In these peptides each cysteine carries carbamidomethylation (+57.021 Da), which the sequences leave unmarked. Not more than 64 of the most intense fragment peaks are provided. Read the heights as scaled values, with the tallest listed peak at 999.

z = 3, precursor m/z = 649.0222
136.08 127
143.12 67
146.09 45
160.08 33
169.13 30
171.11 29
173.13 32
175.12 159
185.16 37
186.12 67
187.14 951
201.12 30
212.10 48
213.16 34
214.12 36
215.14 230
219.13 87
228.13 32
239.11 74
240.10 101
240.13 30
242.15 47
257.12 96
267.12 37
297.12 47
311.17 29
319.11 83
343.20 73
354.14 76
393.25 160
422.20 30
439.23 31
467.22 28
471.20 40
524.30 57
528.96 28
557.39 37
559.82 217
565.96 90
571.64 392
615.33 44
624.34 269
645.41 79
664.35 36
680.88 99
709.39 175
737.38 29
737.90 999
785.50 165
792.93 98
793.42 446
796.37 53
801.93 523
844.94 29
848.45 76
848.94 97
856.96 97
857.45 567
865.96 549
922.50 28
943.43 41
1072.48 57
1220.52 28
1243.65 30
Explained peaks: y1 +R at 175.12, y4 +LLR at 557.39, y6 +VE at 785.50, y6^2 at 393.25, y8^2 +FD at 524.30, y9^2 +A at 559.82, y10^2 +E at 624.34, y11^2 +L at 680.88, y12^2 +G at 709.39, y13^2 +G at 737.90, y14^2 +Q at 801.93, y15^2 +Q at 865.96, y16^2 +L at 922.50, b2 +TL at 215.14, b3 +Q at 343.20, y10-18^2 at 615.33, y14-18^2 at 792.93, y14-17^2 at 793.42, y15-18^2 at 856.96, y15-17^2 at 857.45, a2 at 187.14, int. GL-28 at 143.12, int. GL at 171.11, int. GGL at 228.13, int. LQ at 242.15, int. QQ at 257.12
Candidate: TLQQGGLEAFDVELLRR, probability 99%
Calculated monoisotopic mass: 1944.0429 Da | Share of listed intensity explained: 73% | Backbone bonds with an ion: 12 of 16 | Organism: Cupriavidus necator

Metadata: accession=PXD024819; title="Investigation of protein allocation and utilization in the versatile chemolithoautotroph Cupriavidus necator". The origin of the sample is Cupriavidus necator H16. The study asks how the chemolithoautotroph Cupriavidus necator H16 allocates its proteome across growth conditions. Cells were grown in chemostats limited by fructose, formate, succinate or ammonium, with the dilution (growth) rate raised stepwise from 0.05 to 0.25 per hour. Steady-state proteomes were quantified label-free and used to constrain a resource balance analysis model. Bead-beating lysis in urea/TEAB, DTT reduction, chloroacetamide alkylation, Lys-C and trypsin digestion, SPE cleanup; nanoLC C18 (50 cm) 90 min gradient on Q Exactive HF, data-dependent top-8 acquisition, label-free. Conditions of this sample: strain: H16 (DSM 428); genome: GCA_000009285.2; material: whole cells; setting: chemostat steady state; medium: minimal medium, ammonium limitation (fructose carbon source); dilution rate: 0.25 per hour. Proteolysis: trypsin. For these measurements the instrument was Q Exactive HF and fragmentation was done by HCD.